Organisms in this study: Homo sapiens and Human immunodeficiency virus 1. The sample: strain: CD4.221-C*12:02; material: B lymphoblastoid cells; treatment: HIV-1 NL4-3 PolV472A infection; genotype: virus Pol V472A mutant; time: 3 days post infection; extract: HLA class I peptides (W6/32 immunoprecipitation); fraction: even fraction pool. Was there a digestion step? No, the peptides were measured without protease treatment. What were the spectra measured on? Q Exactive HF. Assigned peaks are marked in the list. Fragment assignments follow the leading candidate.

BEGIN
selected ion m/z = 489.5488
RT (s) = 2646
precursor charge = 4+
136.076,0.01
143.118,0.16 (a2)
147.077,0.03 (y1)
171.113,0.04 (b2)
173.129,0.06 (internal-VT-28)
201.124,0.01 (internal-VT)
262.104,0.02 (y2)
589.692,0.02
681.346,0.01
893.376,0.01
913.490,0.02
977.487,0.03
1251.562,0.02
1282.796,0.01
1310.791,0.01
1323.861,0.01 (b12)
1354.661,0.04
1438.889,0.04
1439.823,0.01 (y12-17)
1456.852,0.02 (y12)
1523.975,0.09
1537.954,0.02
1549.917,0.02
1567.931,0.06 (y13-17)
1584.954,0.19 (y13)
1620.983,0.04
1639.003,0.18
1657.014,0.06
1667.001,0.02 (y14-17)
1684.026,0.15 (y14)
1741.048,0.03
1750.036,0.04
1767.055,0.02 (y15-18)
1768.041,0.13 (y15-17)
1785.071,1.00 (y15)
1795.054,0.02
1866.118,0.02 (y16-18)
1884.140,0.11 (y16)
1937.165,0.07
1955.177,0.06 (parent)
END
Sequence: AVTVKSAIRRLKELKDQ (0.99)
Mods: none | Formula: C85H155N27O25 | Monoisotopic mass: 1954.1687 Da | Precursor error: -1.4 ppm | Share of listed intensity explained: 73% | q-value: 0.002 | Protein match: Large ribosomal subunit protein eL43 (RPL37A, P61513) | Protein positions: 76-92 | Measured neutral mass: 1954.166 Da